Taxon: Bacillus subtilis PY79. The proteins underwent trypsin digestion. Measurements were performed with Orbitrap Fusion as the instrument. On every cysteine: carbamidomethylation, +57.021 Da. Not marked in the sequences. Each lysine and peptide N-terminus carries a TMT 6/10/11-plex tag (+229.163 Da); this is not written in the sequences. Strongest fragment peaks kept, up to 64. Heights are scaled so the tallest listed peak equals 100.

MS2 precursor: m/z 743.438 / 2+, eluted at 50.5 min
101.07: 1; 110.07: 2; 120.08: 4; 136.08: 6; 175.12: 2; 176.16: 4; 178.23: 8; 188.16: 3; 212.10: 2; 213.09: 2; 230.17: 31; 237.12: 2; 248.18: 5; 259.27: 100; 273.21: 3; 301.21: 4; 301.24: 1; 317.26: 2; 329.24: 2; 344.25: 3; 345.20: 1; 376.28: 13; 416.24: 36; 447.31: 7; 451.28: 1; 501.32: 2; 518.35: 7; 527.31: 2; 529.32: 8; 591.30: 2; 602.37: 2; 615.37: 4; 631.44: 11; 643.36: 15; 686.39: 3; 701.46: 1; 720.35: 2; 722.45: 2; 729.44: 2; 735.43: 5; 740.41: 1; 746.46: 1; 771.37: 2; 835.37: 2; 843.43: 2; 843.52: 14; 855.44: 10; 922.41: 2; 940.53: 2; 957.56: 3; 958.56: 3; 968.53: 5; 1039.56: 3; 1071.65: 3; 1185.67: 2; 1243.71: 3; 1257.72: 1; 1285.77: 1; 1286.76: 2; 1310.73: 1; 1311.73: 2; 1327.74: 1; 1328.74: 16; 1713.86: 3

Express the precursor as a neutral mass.
1484.861 Da, i.e. (m/z − 1.00728) × 2.

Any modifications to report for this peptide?
No.

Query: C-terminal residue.
K (lysine).

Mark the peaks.
whole tag (230.17), a1 (273.21), b1 (301.21), y1 (376.28), b2 (416.24), y2 (447.31), a3 (501.32), y3 (518.35), b3 (529.32), a4 (615.37), y4 (631.44), b4 (643.36), y5-NH3 (729.44), b5 (740.41), y5 (746.46), y6 (843.52), b6 (855.44), y7-NH3 (940.53), y7 (957.56), y7 isotope (958.56), b7 (968.53), b8 (1039.56), y9 (1185.67)

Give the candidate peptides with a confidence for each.
1) ADINPDLAAK: almost certain

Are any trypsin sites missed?
Missed cleavages: none.

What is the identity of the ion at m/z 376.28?
The peak at m/z 376.28 comes from y1, that is, the last residue (K), charge 1+.